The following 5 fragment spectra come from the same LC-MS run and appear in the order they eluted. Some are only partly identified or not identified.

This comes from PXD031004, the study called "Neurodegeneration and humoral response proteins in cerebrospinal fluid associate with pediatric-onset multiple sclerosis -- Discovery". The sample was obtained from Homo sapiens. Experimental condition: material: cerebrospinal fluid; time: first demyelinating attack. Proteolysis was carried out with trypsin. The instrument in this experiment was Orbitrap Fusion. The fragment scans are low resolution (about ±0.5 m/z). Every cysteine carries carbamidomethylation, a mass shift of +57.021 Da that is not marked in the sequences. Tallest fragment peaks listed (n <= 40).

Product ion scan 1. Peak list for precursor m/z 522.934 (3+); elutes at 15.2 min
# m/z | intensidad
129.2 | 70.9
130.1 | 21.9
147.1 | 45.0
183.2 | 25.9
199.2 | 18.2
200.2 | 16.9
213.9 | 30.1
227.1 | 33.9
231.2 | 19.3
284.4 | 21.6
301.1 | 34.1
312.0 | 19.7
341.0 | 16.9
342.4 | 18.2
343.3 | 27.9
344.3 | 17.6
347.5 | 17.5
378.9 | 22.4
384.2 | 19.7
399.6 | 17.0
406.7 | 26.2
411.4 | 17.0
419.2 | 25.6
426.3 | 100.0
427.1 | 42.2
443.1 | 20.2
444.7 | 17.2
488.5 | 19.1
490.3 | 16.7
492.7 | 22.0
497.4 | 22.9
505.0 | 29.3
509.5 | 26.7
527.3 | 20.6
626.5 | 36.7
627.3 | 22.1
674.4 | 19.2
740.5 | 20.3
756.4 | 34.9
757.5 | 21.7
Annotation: none made
Peptide candidates: unassigned

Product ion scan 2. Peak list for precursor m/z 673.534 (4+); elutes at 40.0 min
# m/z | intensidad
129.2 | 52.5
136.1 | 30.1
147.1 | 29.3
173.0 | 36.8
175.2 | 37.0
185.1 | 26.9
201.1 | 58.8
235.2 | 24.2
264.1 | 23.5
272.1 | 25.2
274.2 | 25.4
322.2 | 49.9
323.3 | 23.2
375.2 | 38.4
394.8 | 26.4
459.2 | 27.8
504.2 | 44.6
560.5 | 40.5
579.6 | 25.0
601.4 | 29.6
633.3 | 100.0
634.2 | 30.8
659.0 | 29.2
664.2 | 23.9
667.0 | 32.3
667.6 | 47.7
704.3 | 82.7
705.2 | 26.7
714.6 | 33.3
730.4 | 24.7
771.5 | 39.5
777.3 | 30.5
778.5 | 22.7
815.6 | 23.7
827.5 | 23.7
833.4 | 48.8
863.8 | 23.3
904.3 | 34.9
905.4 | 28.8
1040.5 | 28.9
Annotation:
175.2: y1+ +R
375.2: y3+ +AE
504.2: y4+ +E
633.3: y5+ +E
704.3: y6+ +A
833.4: y7+ +E
904.3: y8+ +A
659.0: b12++
634.2: y5+ iso1
705.2: y6+ iso1
Peptide candidates: {"GGEERVGEEDEEAAEAEAEAEEAER": "90%"}
Share of listed intensity explained: 34% | Bonds covered: 8 of 24

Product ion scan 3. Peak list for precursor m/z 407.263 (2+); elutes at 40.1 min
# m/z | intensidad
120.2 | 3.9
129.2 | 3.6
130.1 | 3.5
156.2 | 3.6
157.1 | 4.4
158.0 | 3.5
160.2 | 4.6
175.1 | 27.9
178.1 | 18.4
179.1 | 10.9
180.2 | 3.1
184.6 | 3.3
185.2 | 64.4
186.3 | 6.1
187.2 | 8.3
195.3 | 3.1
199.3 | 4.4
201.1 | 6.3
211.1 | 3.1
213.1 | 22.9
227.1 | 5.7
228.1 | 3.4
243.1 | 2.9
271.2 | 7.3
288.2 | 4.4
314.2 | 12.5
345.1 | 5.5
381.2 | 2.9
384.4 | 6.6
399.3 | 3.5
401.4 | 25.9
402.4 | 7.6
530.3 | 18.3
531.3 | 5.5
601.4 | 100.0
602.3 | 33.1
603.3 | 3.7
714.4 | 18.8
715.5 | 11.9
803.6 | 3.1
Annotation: none made
Peptide candidates: unknown

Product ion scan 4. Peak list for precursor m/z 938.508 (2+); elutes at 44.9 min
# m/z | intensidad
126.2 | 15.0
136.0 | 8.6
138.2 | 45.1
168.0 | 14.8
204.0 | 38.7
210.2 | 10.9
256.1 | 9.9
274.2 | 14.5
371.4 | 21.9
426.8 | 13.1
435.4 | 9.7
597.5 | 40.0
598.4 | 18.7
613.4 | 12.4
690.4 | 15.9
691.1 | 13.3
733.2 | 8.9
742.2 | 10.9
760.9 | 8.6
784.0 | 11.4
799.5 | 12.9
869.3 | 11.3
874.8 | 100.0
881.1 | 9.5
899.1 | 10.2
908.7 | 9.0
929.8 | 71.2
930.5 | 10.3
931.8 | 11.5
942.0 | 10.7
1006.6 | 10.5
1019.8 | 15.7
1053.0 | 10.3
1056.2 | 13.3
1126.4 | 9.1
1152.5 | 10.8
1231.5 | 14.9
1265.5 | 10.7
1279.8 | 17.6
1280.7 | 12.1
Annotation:
597.5: y4+
256.1: b2+ +VR
371.4: b3+ +D
613.4: b5+ +IE
1279.8: b11+
929.8: prec-H2O++
598.4: y4+ iso1
1280.7: b11+ iso1
Peptide candidates: {"VRDIEHLTSLDFFRK": "90%"}
Share of listed intensity explained: 28% | Bonds covered: 4 of 14

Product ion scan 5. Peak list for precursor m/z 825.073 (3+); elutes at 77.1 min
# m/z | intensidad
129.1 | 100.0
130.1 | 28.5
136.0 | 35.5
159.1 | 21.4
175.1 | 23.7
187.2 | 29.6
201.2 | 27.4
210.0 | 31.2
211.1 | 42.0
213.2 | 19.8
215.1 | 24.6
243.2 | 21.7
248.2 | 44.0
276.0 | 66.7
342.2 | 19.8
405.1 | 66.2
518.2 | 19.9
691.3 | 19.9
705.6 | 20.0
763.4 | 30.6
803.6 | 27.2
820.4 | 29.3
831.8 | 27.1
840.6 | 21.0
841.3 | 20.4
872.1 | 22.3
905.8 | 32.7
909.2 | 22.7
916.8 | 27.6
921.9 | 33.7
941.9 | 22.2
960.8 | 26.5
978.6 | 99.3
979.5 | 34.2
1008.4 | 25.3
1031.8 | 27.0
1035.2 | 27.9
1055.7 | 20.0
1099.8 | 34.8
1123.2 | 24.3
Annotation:
159.1: y3++ +IGK
941.9: y17++
129.1: y1-H2O+
187.2: y2-NH3+
518.2: y9++ or b9++
136.0: imm. Y
Peptide candidates: {"QEVM[Oxidation]SSFLPEGGCYELLTVIGK": "50%", "DCEDPNPLIRALAVRTM[Oxidation]GCIR": "15%"}
More than one sequence is compatible with the scan.